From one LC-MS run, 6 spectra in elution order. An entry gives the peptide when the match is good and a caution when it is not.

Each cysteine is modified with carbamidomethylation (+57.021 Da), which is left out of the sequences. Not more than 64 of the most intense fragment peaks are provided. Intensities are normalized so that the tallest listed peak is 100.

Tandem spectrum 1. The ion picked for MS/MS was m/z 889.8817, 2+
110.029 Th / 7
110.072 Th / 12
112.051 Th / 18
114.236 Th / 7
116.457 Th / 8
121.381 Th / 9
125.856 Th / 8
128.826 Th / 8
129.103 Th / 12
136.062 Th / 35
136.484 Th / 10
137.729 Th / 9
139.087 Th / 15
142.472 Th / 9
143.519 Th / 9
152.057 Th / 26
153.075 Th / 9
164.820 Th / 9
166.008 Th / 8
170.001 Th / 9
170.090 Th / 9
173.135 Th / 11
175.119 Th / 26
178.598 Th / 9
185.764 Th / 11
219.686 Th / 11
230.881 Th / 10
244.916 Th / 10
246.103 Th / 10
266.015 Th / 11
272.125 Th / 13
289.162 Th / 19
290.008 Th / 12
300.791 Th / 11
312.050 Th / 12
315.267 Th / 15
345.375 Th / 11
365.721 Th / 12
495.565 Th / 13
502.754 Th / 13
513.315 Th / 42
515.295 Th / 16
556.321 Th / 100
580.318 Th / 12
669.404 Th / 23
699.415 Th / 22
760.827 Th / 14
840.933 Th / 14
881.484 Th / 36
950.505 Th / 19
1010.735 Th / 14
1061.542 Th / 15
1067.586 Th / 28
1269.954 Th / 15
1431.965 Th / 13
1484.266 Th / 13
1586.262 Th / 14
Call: GNSPSCQS(ph)PDLPGINR
ID confidence: very likely
Alternative assignments: none close
Ions assigned:
110.029 Th / 7 = ?
110.072 Th / 12 = ?
112.051 Th / 18 = ?
114.236 Th / 7 = ?
116.457 Th / 8 = ?
121.381 Th / 9 = ?
125.856 Th / 8 = ?
128.826 Th / 8 = ?
129.103 Th / 12 = ?
136.062 Th / 35 = ?
136.484 Th / 10 = ?
137.729 Th / 9 = ?
139.087 Th / 15 = ?
142.472 Th / 9 = ?
143.519 Th / 9 = ?
152.057 Th / 26 = ?
153.075 Th / 9 = ?
164.820 Th / 9 = ?
166.008 Th / 8 = ?
170.001 Th / 9 = ?
170.090 Th / 9 = ?
173.135 Th / 11 = ?
175.119 Th / 26 = y1
178.598 Th / 9 = ?
185.764 Th / 11 = ?
219.686 Th / 11 = ?
230.881 Th / 10 = ?
244.916 Th / 10 = ?
246.103 Th / 10 = ?
266.015 Th / 11 = ?
272.125 Th / 13 = internal SPS
289.162 Th / 19 = y2
290.008 Th / 12 = ?
300.791 Th / 11 = ?
312.050 Th / 12 = ?
315.267 Th / 15 = ?
345.375 Th / 11 = ?
365.721 Th / 12 = ?
495.565 Th / 13 = ?
502.754 Th / 13 = ?
513.315 Th / 42 = ?
515.295 Th / 16 = ?
556.321 Th / 100 = y5
580.318 Th / 12 = ?
669.404 Th / 23 = y6
699.415 Th / 22 = ?
760.827 Th / 14 = y13++
840.933 Th / 14 = ?
881.484 Th / 36 = y8
950.505 Th / 19 = y9-H3PO4
1010.735 Th / 14 = ?
1061.542 Th / 15 = ?
1067.586 Th / 28 = ?
1269.954 Th / 15 = ?
1431.965 Th / 13 = ?
1484.266 Th / 13 = ?
1586.262 Th / 14 = ?

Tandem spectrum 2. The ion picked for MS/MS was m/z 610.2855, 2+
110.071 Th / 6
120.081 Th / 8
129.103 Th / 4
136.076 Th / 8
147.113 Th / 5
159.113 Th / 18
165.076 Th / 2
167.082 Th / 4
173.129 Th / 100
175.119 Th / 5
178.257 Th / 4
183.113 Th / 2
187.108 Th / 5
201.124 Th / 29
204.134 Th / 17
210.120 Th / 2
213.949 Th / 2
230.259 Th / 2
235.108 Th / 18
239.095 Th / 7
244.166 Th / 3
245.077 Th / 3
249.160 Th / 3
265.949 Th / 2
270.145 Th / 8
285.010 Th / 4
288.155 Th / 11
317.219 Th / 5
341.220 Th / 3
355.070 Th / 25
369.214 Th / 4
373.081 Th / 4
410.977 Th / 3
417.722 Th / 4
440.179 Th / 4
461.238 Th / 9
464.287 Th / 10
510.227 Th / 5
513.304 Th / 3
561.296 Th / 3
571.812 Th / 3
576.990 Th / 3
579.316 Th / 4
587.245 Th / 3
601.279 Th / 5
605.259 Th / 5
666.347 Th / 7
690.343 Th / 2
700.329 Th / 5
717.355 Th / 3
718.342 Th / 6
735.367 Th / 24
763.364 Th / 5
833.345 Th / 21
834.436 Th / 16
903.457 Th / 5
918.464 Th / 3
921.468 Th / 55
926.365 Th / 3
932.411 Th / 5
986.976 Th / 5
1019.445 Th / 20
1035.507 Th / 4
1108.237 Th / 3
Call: SLSVS(ph)SDFLGK
ID confidence: near certain
Alternative assignments: none close
Ions assigned:
110.071 Th / 6 = ?
120.081 Th / 8 = imm(F)
129.103 Th / 4 = y1-H2O
136.076 Th / 8 = ?
147.113 Th / 5 = y1
159.113 Th / 18 = ?
165.076 Th / 2 = ?
167.082 Th / 4 = ?
173.129 Th / 100 = a2
175.119 Th / 5 = ?
178.257 Th / 4 = ?
183.113 Th / 2 = b2-H2O
187.108 Th / 5 = y2-NH3
201.124 Th / 29 = b2
204.134 Th / 17 = y2
210.120 Th / 2 = ?
213.949 Th / 2 = ?
230.259 Th / 2 = ?
235.108 Th / 18 = ?
239.095 Th / 7 = ?
244.166 Th / 3 = ?
245.077 Th / 3 = ?
249.160 Th / 3 = ?
265.949 Th / 2 = ?
270.145 Th / 8 = b3-H2O
285.010 Th / 4 = ?
288.155 Th / 11 = b3
317.219 Th / 5 = y3
341.220 Th / 3 = ?
355.070 Th / 25 = ?
369.214 Th / 4 = b4-H2O
373.081 Th / 4 = ?
410.977 Th / 3 = ?
417.722 Th / 4 = y8-H3PO4++
440.179 Th / 4 = ?
461.238 Th / 9 = y9-H3PO4++
464.287 Th / 10 = y4
510.227 Th / 5 = y9++
513.304 Th / 3 = ?
561.296 Th / 3 = parent-H3PO4++
571.812 Th / 3 = ?
576.990 Th / 3 = ?
579.316 Th / 4 = y5
587.245 Th / 3 = ?
601.279 Th / 5 = parent-H2O++
605.259 Th / 5 = ?
666.347 Th / 7 = y6
690.343 Th / 2 = ?
700.329 Th / 5 = ?
717.355 Th / 3 = ?
718.342 Th / 6 = ?
735.367 Th / 24 = y7-H3PO4
763.364 Th / 5 = ?
833.345 Th / 21 = y7
834.436 Th / 16 = y8-H3PO4
903.457 Th / 5 = ?
918.464 Th / 3 = b9-H3PO4
921.468 Th / 55 = y9-H3PO4
926.365 Th / 3 = ?
932.411 Th / 5 = y8
986.976 Th / 5 = ?
1019.445 Th / 20 = y9
1035.507 Th / 4 = ?
1108.237 Th / 3 = ?

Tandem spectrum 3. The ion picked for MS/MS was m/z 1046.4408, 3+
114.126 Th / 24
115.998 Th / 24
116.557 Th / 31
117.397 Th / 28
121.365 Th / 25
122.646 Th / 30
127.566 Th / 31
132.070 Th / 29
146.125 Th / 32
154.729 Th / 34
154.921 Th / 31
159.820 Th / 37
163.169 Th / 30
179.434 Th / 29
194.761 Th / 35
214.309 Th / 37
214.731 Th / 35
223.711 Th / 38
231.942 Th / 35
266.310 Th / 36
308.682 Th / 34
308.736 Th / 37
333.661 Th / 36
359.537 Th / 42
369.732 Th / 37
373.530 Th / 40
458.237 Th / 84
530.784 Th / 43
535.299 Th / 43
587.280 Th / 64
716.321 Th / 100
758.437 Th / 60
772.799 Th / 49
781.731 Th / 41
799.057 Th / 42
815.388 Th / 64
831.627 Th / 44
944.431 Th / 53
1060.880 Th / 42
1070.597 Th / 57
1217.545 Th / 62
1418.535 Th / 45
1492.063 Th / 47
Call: WNPETVES(ph)PGGVEDSQQCLEVEEGPER
ID confidence: long shot
Alternative assignments: WNPETVESPGGVEDS(ph)QQCLEVEEGPER (long shot); WNPET(ph)VESPGGVEDSQQCLEVEEGPER (long shot)
Ions assigned for the leading candidate:
114.126 Th / 24 = ?
115.998 Th / 24 = ?
116.557 Th / 31 = ?
117.397 Th / 28 = ?
121.365 Th / 25 = ?
122.646 Th / 30 = ?
127.566 Th / 31 = ?
132.070 Th / 29 = ?
146.125 Th / 32 = ?
154.729 Th / 34 = ?
154.921 Th / 31 = ?
159.820 Th / 37 = ?
163.169 Th / 30 = ?
179.434 Th / 29 = ?
194.761 Th / 35 = ?
214.309 Th / 37 = ?
214.731 Th / 35 = ?
223.711 Th / 38 = ?
231.942 Th / 35 = ?
266.310 Th / 36 = ?
308.682 Th / 34 = ?
308.736 Th / 37 = ?
333.661 Th / 36 = ?
359.537 Th / 42 = ?
369.732 Th / 37 = ?
373.530 Th / 40 = ?
458.237 Th / 84 = y4
530.784 Th / 43 = ?
535.299 Th / 43 = ?
587.280 Th / 64 = y5
716.321 Th / 100 = y6
758.437 Th / 60 = ?
772.799 Th / 49 = ?
781.731 Th / 41 = ?
799.057 Th / 42 = ?
815.388 Th / 64 = y7
831.627 Th / 44 = ?
944.431 Th / 53 = y8
1060.880 Th / 42 = ?
1070.597 Th / 57 = ?
1217.545 Th / 62 = y10
1418.535 Th / 45 = ?
1492.063 Th / 47 = ?

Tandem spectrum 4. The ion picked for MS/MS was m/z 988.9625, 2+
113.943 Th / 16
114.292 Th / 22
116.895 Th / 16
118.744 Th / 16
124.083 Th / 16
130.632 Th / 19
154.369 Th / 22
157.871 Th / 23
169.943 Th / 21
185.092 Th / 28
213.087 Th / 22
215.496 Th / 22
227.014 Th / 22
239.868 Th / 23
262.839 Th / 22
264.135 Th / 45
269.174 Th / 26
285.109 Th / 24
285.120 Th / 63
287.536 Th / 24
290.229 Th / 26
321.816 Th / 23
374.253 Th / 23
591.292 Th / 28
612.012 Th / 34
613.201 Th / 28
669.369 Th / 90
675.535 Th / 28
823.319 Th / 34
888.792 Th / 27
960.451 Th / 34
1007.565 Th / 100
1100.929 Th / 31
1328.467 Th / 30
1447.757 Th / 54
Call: S(ph)QSFPDVEPQLPQAPTR
ID confidence: likely
Alternative assignments: SQS(ph)FPDVEPQLPQAPTR (long shot)
Ions assigned for the leading candidate:
113.943 Th / 16 = ?
114.292 Th / 22 = ?
116.895 Th / 16 = ?
118.744 Th / 16 = ?
124.083 Th / 16 = ?
130.632 Th / 19 = ?
154.369 Th / 22 = ?
157.871 Th / 23 = ?
169.943 Th / 21 = ?
185.092 Th / 28 = ?
213.087 Th / 22 = ?
215.496 Th / 22 = ?
227.014 Th / 22 = ?
239.868 Th / 23 = ?
262.839 Th / 22 = ?
264.135 Th / 45 = ?
269.174 Th / 26 = ?
285.109 Th / 24 = ?
285.120 Th / 63 = b3-H3PO4
287.536 Th / 24 = ?
290.229 Th / 26 = ?
321.816 Th / 23 = ?
374.253 Th / 23 = ?
591.292 Th / 28 = ?
612.012 Th / 34 = ?
613.201 Th / 28 = ?
669.369 Th / 90 = y6
675.535 Th / 28 = ?
823.319 Th / 34 = ?
888.792 Th / 27 = ?
960.451 Th / 34 = ?
1007.565 Th / 100 = y9
1100.929 Th / 31 = ?
1328.467 Th / 30 = ?
1447.757 Th / 54 = y13

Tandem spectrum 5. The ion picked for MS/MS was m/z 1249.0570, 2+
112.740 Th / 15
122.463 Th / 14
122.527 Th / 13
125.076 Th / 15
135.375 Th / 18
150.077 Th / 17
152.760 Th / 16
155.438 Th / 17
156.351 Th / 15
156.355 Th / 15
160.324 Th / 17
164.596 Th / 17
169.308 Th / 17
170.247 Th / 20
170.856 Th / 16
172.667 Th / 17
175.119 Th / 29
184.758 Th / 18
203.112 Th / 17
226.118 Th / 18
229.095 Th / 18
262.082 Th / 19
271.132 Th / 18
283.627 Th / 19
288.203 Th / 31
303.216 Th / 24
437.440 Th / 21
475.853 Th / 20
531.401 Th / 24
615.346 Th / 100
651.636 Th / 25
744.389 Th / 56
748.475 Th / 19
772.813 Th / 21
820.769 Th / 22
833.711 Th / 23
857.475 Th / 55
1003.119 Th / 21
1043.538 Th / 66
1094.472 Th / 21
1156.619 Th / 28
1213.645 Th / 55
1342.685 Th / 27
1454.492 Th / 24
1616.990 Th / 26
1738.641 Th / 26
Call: GSAEGTS(ph)DLEQEGLGEIEPTEIR
ID confidence: toss-up
Alternative assignments: GSAEGT(ph)SDLEQEGLGEIEPTEIR (long shot); GS(ph)AEGTSDLEQEGLGEIEPTEIR (long shot)
Ions assigned for the leading candidate:
112.740 Th / 15 = ?
122.463 Th / 14 = ?
122.527 Th / 13 = ?
125.076 Th / 15 = ?
135.375 Th / 18 = ?
150.077 Th / 17 = ?
152.760 Th / 16 = ?
155.438 Th / 17 = ?
156.351 Th / 15 = ?
156.355 Th / 15 = ?
160.324 Th / 17 = ?
164.596 Th / 17 = ?
169.308 Th / 17 = ?
170.247 Th / 20 = ?
170.856 Th / 16 = ?
172.667 Th / 17 = ?
175.119 Th / 29 = y1
184.758 Th / 18 = ?
203.112 Th / 17 = ?
226.118 Th / 18 = ?
229.095 Th / 18 = ?
262.082 Th / 19 = ?
271.132 Th / 18 = ?
283.627 Th / 19 = ?
288.203 Th / 31 = y2
303.216 Th / 24 = ?
437.440 Th / 21 = ?
475.853 Th / 20 = ?
531.401 Th / 24 = ?
615.346 Th / 100 = y5
651.636 Th / 25 = ?
744.389 Th / 56 = y6
748.475 Th / 19 = ?
772.813 Th / 21 = ?
820.769 Th / 22 = ?
833.711 Th / 23 = ?
857.475 Th / 55 = y7
1003.119 Th / 21 = ?
1043.538 Th / 66 = y9
1094.472 Th / 21 = ?
1156.619 Th / 28 = y10
1213.645 Th / 55 = y11
1342.685 Th / 27 = y12
1454.492 Th / 24 = ?
1616.990 Th / 26 = ?
1738.641 Th / 26 = ?

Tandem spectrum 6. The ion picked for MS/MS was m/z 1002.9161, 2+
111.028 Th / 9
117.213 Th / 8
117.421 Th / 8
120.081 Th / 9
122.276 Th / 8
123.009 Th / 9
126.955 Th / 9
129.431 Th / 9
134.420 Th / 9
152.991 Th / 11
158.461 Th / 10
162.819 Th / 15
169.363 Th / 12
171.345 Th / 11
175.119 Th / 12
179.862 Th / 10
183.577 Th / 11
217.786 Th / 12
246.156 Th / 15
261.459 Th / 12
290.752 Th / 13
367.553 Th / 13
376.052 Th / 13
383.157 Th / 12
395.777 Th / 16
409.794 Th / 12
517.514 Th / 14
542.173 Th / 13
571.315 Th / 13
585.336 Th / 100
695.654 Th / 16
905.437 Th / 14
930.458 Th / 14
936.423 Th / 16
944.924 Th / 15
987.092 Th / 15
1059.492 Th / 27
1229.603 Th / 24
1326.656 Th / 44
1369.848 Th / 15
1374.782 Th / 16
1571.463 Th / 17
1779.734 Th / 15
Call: S(ph)SGSLS(ph)PGLETEDPLEAR
ID confidence: long shot
Alternative assignments: SSGS(ph)LS(ph)PGLETEDPLEAR (long shot); SS(ph)GSLS(ph)PGLETEDPLEAR (long shot); S(ph)SGS(ph)LSPGLETEDPLEAR (long shot)
Ions assigned for the leading candidate:
111.028 Th / 9 = ?
117.213 Th / 8 = ?
117.421 Th / 8 = ?
120.081 Th / 9 = ?
122.276 Th / 8 = ?
123.009 Th / 9 = ?
126.955 Th / 9 = ?
129.431 Th / 9 = ?
134.420 Th / 9 = ?
152.991 Th / 11 = ?
158.461 Th / 10 = ?
162.819 Th / 15 = ?
169.363 Th / 12 = ?
171.345 Th / 11 = ?
175.119 Th / 12 = y1
179.862 Th / 10 = ?
183.577 Th / 11 = ?
217.786 Th / 12 = ?
246.156 Th / 15 = y2
261.459 Th / 12 = ?
290.752 Th / 13 = ?
367.553 Th / 13 = ?
376.052 Th / 13 = ?
383.157 Th / 12 = ?
395.777 Th / 16 = ?
409.794 Th / 12 = ?
517.514 Th / 14 = ?
542.173 Th / 13 = ?
571.315 Th / 13 = ?
585.336 Th / 100 = y5
695.654 Th / 16 = ?
905.437 Th / 14 = ?
930.458 Th / 14 = y8
936.423 Th / 16 = ?
944.924 Th / 15 = ?
987.092 Th / 15 = ?
1059.492 Th / 27 = y9
1229.603 Th / 24 = y11
1326.656 Th / 44 = y12
1369.848 Th / 15 = ?
1374.782 Th / 16 = ?
1571.463 Th / 17 = ?
1779.734 Th / 15 = ?

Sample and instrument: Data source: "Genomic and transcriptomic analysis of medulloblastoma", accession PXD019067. Organism of origin: Mus musculus. Experimental condition: material: cerebellar neural progenitor cells (primary culture); extract: phosphopeptides. The protease used was trypsin. Spectrometer: LTQ Orbitrap Elite.